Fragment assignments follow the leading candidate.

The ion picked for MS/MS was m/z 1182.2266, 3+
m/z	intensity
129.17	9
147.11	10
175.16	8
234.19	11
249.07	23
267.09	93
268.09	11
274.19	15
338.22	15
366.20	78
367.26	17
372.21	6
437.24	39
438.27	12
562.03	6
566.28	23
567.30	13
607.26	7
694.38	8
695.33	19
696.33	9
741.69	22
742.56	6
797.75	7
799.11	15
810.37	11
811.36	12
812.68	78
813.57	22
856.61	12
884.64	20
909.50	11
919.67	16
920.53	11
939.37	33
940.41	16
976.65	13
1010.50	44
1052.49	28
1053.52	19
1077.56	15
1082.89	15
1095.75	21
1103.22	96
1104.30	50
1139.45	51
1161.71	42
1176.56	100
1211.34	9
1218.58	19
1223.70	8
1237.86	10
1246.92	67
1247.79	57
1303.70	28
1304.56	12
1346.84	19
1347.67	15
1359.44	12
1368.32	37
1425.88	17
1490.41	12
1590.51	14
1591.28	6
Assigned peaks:
y1 +K: 147.11
y2 +S: 234.19
y7: 607.26
y8 +S: 694.38
y10 +SQ: 909.50
y15++: 741.69
y16++ +D: 799.11
y19++ +AGL: 919.67
y23++: 1161.71
y24++ +L: 1218.58
y24+++: 812.68
y25++ +G: 1246.92
b7: 811.36
b11: 1223.70
b14++ +DQQ: 797.75
b21++: 1139.45
y1-H2O: 129.17
y25-H2O++: 1237.86
b3-H2O++: 175.16
precursor-H2O+++: 1176.56
Sequence: [+43.0058]-SHVAEEDELGLDQQLAGLDLTSRDSQSGGSTASK
Probability: 60%
Other contenders: -
Precursor neutral mass: 3543.658 Da

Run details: The sample analysed here came from Mus musculus. Sample details: strain: TX1072 female embryonic stem cell line or derived clone; material: embryonic stem cell nuclear extract; extract: anti-FLAG immunoprecipitation, on-bead digest. Digest: trypsin. Acquisition details: instrument Orbitrap Fusion, fragmentation HCD. Fragment m/z values are accurate only to about 0.5.